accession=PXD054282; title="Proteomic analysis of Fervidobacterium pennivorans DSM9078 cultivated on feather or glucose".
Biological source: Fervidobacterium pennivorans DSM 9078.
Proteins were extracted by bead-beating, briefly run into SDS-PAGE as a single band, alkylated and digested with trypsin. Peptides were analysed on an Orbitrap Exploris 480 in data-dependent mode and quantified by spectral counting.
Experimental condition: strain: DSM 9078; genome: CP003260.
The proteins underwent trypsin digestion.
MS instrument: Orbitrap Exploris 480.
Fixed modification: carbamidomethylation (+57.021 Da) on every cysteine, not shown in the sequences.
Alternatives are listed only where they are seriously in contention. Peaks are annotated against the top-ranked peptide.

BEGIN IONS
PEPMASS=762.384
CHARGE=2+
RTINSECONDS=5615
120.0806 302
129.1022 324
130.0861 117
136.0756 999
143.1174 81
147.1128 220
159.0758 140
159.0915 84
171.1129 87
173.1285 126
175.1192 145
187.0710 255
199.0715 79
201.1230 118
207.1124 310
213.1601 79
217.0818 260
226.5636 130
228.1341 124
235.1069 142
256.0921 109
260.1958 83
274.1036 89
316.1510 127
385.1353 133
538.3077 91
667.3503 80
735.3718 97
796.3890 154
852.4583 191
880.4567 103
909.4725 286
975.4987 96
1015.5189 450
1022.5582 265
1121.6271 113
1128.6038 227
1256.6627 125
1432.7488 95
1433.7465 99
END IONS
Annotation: 120.08 immonium F, 129.10 y1-18, 130.09 y1-17, 147.11 y1, 159.08 a2, 187.07 b2, 256.09 b3-18, 260.20 y2, 274.10 b3, 316.15 internal SEV, 385.14 b4-18, 538.31 y4, 667.35 y5, 796.39 y6, 909.47 y7, 1022.56 y8, 1121.63 y9
Ranked matches:
1) GESEVIIEEFMIK [0.99]
Elemental formula: C68H110N14O23S
Matched intensity: 40%
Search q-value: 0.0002
Observed mass: 1522.753 Da